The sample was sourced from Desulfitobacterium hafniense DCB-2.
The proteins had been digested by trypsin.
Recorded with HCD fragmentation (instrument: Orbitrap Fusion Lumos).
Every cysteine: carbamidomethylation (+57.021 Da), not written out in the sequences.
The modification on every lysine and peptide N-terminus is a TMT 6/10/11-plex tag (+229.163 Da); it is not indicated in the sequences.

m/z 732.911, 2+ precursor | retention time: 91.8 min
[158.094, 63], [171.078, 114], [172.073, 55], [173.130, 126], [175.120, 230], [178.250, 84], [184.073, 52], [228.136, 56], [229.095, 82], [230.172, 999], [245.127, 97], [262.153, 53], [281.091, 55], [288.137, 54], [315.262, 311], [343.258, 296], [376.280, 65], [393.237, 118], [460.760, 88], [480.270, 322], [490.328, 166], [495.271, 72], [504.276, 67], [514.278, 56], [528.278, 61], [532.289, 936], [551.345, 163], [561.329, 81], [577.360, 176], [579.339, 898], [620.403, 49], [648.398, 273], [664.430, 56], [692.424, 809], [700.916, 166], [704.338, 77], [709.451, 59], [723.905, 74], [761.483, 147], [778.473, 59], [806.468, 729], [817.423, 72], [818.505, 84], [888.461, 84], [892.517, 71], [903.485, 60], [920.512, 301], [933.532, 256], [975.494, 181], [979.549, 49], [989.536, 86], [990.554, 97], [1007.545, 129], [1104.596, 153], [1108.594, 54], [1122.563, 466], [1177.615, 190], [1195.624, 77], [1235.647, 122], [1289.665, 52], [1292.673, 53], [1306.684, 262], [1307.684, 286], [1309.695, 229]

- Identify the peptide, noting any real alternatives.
  IFSALGN(deam)GNVSR [near certain, 99%]

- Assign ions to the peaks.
  230.172 cleaved tag, 532.289 y5, 1122.563 y11, 315.262 a1, 343.258 b1, 648.398 b4, 933.532 b7, 175.120 y1, 975.494 y10, 577.360 b3, 490.328 b2, 1104.596 b9, 761.483 b5, 990.554 b8, 245.127 y2-NH3, 818.505 b6, 888.461 y9, 704.338 y7, 723.905 p-H2O^2+, 817.423 y8, 158.094 y1-NH3, 514.278 y5-H2O, 262.153 y2, 620.403 a4

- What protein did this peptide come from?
  Uncharacterized protein (Dhaf_3280, B8G2E8), residues 40 to 51.

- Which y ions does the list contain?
  y1, y2, y5, y7, y8, y9, y10 and y11.

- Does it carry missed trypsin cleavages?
  There are none.

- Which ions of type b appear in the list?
  b1, b2, b3, b4, b5, b6, b7, b8 and b9.